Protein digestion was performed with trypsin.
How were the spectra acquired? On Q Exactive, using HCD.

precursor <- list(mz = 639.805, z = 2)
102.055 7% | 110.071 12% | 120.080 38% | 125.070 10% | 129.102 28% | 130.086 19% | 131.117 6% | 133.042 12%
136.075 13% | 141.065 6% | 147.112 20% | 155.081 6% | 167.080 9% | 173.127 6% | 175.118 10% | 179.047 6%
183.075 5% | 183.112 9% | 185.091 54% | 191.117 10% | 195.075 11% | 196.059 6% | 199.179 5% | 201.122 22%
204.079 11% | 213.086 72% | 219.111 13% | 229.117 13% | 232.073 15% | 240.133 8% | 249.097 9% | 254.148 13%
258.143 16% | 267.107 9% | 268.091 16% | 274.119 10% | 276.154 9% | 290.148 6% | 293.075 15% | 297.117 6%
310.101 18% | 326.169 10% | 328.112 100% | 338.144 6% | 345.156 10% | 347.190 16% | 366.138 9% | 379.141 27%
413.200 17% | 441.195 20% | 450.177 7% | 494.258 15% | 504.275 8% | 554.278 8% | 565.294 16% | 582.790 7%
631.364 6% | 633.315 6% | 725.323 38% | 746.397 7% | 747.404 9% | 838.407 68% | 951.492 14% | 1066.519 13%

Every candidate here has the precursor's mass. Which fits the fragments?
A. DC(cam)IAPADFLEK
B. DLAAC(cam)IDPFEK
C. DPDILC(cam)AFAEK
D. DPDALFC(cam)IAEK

(C)
Per candidate, the matched b and y ions number 3 for A, 3 for B, 13 for C and 7 for D.

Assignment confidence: 0.99
Fragment annotation:
m/z 147.112: y1 +K
m/z 276.154: y2 +E
m/z 347.190: y3 +A
m/z 494.258: y4 +F
m/z 565.294: y5 +A
m/z 725.323: y6 +C(cam)
m/z 838.407: y7 +L
m/z 951.492: y8 +I
m/z 1066.519: y9 +D
m/z 213.086: b2 +DP
m/z 328.112: b3 +D
m/z 441.195: b4 +I
m/z 554.278: b5 +L
m/z 129.102: y1-H2O
m/z 130.086: y1-NH3
m/z 258.143: y2-H2O
m/z 195.075: b2-H2O
m/z 310.101: b3-H2O
m/z 185.091: a2
m/z 413.200: a4
m/z 191.117: int. AF-CO
m/z 201.122: int. DI-CO
m/z 204.079: int. C(cam)A-CO
m/z 219.111: int. AF
m/z 229.117: int. DI
m/z 232.073: int. C(cam)A
m/z 274.119: int. LC(cam)
m/z 290.148: int. AFA
m/z 326.169: int. PDI
m/z 345.156: int. LC(cam)A
m/z 379.141: int. C(cam)AF
m/z 450.177: int. C(cam)AFA
m/z 102.055: imm(E)
m/z 120.080: imm(F)
m/z 133.042: imm(C(cam))